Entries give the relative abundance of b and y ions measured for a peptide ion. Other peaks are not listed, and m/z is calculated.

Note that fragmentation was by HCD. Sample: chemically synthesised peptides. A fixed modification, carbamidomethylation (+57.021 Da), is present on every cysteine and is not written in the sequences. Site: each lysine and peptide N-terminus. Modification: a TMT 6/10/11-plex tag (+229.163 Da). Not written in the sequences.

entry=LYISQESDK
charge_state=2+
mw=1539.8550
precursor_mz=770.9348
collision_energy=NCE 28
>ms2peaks
343.254  62% [b1], 376.276  100% [y1], 491.303  7% [y2], 506.318  47% [b2], 578.335  23% [y3], 619.402  39% [b3],
706.434  12% [b4], 707.377  13% [y4], 834.492  7% [b5], 835.436  9% [y5], 922.468  32% [y6], 963.535  9% [b6],
1035.552  13% [y7], 1050.567  2% [b7], 1165.594  18% [b8], 1198.615  17% [y8]
END

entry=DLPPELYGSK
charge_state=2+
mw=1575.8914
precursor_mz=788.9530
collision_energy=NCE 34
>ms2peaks
345.197  100% [b1], 376.276  29% [y1], 458.281  69% [b2], 463.308  8% [y2], 511.790  5% [y7++], 520.329  27% [y3],
555.334  16% [b3], 560.316  47% [y8++], 616.858  1% [y9++], 683.393  20% [y4], 781.429  12% [b5], 796.477  15% [y5],
894.513  7% [b6], 925.519  4% [y6], 1022.572  24% [y7], 1057.577  4% [b7], 1114.598  2% [b8], 1119.625  57% [y8],
1201.630  1% [b9], 1232.709  9% [y9]
END

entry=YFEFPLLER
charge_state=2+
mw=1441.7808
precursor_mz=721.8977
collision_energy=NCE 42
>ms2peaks
175.119  94% [y1], 304.162  10% [y2], 393.234  46% [b1], 417.246  8% [y3], 530.330  3% [y4], 540.302  29% [b2],
627.382  26% [y5], 669.345  100% [b3], 774.451  35% [y6], 816.413  85% [b4], 903.493  9% [y7], 913.466  11% [b5],
1026.550  15% [b6], 1050.562  20% [y8], 1139.634  2% [b7]
END

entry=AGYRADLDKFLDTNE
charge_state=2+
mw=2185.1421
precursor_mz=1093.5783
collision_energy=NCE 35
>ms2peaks
301.207  10% [b1], 358.229  3% [b2], 521.292  4% [b3], 546.288  7% [b8++], 677.393  6% [b4], 724.917  12% [b9++],
798.451  16% [b10++], 854.993  12% [b11++], 863.457  36% [b6], 912.506  100% [b12++], 963.030  8% [b13++], 1020.052  10% [b14++],
1091.568  50% [b8], 1095.588  21% [y7], 1323.699  5% [y9]
END